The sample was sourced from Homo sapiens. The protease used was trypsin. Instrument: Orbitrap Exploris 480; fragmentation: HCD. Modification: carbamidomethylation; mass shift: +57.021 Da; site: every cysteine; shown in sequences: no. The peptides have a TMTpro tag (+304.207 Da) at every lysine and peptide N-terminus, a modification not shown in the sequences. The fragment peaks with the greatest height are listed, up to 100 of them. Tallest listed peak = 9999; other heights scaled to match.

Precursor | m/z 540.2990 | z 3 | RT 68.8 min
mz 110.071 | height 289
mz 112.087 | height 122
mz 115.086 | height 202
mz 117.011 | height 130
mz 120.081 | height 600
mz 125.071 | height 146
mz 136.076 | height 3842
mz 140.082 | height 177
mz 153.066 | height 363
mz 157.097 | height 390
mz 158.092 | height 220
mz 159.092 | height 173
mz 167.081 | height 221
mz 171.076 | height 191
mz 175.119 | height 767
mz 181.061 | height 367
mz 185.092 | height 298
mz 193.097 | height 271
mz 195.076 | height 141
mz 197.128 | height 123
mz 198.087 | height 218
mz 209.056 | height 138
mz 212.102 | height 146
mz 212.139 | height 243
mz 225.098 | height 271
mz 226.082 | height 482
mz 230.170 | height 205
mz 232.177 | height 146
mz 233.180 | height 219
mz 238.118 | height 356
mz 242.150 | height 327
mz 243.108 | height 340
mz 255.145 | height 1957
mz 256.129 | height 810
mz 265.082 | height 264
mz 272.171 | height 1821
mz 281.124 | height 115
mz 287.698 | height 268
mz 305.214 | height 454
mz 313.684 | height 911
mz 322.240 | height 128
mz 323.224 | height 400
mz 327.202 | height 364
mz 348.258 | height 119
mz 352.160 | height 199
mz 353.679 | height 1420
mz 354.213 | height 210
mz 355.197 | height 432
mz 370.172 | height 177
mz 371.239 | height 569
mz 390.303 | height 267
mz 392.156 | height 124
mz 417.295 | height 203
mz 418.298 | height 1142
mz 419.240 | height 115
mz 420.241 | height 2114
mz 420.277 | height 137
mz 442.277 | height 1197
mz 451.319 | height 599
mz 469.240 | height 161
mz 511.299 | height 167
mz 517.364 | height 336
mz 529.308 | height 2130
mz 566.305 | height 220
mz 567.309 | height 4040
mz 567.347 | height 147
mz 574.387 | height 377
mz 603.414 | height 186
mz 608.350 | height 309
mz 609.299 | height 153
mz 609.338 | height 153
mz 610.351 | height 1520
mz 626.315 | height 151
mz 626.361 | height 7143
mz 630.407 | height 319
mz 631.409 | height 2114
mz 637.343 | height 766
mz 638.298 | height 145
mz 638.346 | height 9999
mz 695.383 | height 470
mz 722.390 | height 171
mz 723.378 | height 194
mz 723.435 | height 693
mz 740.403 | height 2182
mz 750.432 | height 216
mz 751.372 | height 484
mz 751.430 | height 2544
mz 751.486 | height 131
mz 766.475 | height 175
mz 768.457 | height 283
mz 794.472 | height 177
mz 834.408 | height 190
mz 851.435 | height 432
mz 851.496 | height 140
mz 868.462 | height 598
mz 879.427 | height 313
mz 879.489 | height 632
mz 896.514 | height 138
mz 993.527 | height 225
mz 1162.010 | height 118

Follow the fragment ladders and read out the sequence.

A precursor at m/z 540.2990 with charge 3+ means a neutral mass of 1617.875 Da.

The y series is read from the C-terminus and starts from water plus a proton (19.018):
y1 175.119: +156.101 = R
y2 272.171: +97.052 = P
y3 371.239: +99.068 = V
y4 442.277: +71.038 = A
y5 529.308: +87.031 = S
y6 626.361: +97.053 = P
y7 740.403: +114.042 = N
y8 868.462: +128.059 = Q
Mass difference, last y ion to MH+: 750.42 = an open gap

b series, reading in from the N-terminus, initial value a proton (1.007):
b1 420.241: +419.234 = D with the terminal +304.21
b2 567.309: +147.068 = F
b3 638.346: +71.037 = A
b4 751.430: +113.084 = L/I
b5 879.489: +128.059 = Q
b6 993.527: +114.038 = N

For the matched peptide, DFALQNPSAVPR, the calculated mass is 1617.880 Da. The masses do not tell L from I, so that choice is not read from the ladders.

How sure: 99%
Peak labels: 112.087 (Imm-R-NH3) | 120.081 (Imm-F) | 157.097 (internal PS-CO) | 158.092 (y(1)-NH3) | 167.081 (internal PS-H2O) | 175.119 (y(1)) | 185.092 (internal PS) | 197.128 (internal VP) | 212.102 (internal NP) | 238.118 (internal PSA-H2O) | 242.150 (internal LQ) | 243.108 (internal QN) | 255.145 (y(2)-NH3) | 256.129 (internal PSA) | 272.171 (y(2)) | 305.214 (intact tag) | 313.684 (y(6) 2+) | 354.213 (y(3)-NH3) | 355.197 (internal PSAV) | 370.172 (internal NPSA) | 371.239 (y(3)) | 420.241 (b(1)) | 442.277 (y(4)) | 511.299 (y(5)-H2O) | 529.308 (y(5)) | 567.309 (b(2)) | 608.350 (y(6)-H2O) | 609.338 (y(6)-NH3) | 610.351 (a(3)) | 626.361 (y(6)) | 638.346 (b(3)) | 722.390 (y(7)-H2O) | 723.378 (y(7)-NH3) | 723.435 (a(4)) | 740.403 (y(7)) | 751.430 (b(4)) | 851.435 (y(8)-NH3) | 851.496 (a(5)) | 868.462 (y(8)) | 879.489 (b(5)) | 993.527 (b(6))